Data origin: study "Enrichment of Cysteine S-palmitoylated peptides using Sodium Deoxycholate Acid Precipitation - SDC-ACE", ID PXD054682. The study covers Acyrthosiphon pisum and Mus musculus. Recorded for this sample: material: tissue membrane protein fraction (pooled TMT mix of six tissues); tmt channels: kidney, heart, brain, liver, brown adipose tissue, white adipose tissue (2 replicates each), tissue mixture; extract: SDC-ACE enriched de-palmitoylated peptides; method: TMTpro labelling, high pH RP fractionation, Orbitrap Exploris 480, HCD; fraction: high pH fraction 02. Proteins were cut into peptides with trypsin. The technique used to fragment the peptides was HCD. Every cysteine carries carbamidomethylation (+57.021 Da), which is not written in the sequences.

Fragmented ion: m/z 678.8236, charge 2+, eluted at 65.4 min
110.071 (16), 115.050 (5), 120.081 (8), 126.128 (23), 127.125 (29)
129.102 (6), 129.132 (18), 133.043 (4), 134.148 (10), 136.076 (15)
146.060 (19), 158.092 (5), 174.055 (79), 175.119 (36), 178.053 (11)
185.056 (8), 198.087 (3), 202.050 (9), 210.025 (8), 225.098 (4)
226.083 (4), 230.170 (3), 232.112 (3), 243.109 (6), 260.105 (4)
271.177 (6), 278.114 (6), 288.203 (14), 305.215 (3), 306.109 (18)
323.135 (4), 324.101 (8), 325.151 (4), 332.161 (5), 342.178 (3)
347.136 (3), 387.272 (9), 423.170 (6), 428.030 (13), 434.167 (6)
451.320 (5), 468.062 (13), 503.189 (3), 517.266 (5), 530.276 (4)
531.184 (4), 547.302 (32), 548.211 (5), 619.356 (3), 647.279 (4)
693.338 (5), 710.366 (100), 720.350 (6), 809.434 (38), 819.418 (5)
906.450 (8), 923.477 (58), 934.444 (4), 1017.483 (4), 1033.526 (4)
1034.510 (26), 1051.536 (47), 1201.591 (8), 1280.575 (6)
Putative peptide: SW[Dioxidation]QNVYCVLR
Posterior probability: 90%
Mods: dioxidation on W2; Calculated mass: 1355.6292 Da; Error: +2.5 ppm; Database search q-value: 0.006; From protein: Spectrin beta chain (Sptbn2, Q68FG2); Residues whose order the peaks leave open: S1-W2
Interpreted peaks: Imm-C(cam) 133.04, Imm-Y 136.08, y1-NH3 158.09, y1 175.12, int(CV-CO) 232.11, int(QN) 243.11, int(CV) 260.11, y2-NH3 271.18, a2 278.11, y2 288.20, b2 306.11, int(YC) 324.10, int(QNV) 342.18, int(W[Dioxidation]Q) 347.14, y3 387.27, int(VYC) 423.17, b3 434.17, y4-NH3 530.28, b4-NH3 531.18, y4 547.30, b4 548.21, b5 647.28, y5-NH3 693.34, y5 710.37, y6 809.43, y7-NH3 906.45, y7 923.48, y8-NH3 1034.51, y8 1051.54